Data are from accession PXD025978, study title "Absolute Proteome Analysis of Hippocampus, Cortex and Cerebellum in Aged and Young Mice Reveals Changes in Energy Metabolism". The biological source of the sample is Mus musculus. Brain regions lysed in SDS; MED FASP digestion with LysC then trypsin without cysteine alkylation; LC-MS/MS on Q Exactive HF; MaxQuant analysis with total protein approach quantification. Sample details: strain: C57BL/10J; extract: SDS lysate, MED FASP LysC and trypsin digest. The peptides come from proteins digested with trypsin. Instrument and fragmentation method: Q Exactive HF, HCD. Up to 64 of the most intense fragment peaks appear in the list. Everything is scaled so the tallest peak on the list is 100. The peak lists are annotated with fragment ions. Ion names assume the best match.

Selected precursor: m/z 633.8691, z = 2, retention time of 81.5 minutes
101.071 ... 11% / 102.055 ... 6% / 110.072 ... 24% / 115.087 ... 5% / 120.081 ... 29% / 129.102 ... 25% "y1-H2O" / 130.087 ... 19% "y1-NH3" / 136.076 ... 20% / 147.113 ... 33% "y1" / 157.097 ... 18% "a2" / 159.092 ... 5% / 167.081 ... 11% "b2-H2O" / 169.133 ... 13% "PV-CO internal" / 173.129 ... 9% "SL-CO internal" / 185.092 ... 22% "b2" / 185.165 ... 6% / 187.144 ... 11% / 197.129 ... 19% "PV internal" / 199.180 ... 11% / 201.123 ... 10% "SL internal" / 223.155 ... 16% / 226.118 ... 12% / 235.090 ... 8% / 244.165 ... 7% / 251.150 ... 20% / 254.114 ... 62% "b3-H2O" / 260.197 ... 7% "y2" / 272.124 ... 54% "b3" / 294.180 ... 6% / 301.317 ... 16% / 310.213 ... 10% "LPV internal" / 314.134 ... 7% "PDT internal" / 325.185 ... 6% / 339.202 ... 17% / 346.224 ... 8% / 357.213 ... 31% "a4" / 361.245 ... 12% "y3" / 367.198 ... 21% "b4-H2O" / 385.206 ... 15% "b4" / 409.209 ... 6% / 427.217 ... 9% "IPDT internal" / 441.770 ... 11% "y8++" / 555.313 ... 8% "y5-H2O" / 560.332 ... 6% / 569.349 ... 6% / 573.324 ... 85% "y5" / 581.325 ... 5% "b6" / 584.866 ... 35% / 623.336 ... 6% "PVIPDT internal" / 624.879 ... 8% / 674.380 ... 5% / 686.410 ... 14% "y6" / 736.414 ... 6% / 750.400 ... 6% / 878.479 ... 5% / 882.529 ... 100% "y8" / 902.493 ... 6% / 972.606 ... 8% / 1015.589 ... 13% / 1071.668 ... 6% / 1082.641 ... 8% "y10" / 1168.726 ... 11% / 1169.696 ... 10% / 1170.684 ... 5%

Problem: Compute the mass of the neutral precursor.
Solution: Applying (m/z − 1.00728) × 2 yields 1265.724 Da.

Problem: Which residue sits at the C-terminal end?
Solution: It is lysine (K).

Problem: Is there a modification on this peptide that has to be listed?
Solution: No modifications to list.

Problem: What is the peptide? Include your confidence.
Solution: PSSLPVIPDTIK (99%)